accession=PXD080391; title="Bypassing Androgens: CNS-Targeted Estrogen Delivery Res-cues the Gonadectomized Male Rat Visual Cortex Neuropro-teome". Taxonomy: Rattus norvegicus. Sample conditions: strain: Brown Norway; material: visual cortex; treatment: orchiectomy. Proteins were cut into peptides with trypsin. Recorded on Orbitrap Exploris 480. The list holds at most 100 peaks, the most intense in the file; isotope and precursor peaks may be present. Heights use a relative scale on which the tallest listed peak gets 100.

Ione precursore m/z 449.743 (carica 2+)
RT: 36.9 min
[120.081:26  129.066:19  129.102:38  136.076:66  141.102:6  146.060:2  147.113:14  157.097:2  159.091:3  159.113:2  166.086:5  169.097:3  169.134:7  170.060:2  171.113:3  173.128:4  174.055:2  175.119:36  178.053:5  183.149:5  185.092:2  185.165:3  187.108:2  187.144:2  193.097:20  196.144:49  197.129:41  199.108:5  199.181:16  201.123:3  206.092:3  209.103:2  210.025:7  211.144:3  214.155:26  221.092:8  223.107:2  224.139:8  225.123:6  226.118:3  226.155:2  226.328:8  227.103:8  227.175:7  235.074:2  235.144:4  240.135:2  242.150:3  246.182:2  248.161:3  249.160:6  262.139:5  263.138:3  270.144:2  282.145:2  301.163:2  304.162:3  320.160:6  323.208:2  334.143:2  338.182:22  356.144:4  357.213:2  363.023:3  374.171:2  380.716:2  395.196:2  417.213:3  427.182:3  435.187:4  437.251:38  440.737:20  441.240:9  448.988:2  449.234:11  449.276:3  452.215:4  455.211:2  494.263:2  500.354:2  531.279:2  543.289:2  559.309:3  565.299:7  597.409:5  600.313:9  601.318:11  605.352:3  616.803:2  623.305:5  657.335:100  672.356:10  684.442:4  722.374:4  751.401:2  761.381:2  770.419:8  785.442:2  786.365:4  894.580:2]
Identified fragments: 136.076 is Imm-Y | 171.113 is int IG | 175.119 is y1+ | 193.097 is int GY-CO | 214.155 is a2+ | 221.092 is int GY | 224.139 is b2-H2O+ | 225.123 is b2-NH3+ | 235.144 is int YV-CO | 242.150 is b2+ | 263.138 is int YV | 282.145 is b3-NH3+ | 320.160 is int GYV | 338.182 is y2+ | 437.251 is y3+ | 440.737 is p-H2O++ | 441.240 is p-H2O++ isotope | 543.289 is b5-H2O+ | 600.313 is y4+ | 657.335 is y5+ | 770.419 is y6+
Best match: QIGYVYR, probability 99%
Molecular formula: C42H63N11O11; Calculated mass: 897.4709 Da; Matched intensity: 46%; Precursor neutral mass: 897.471 Da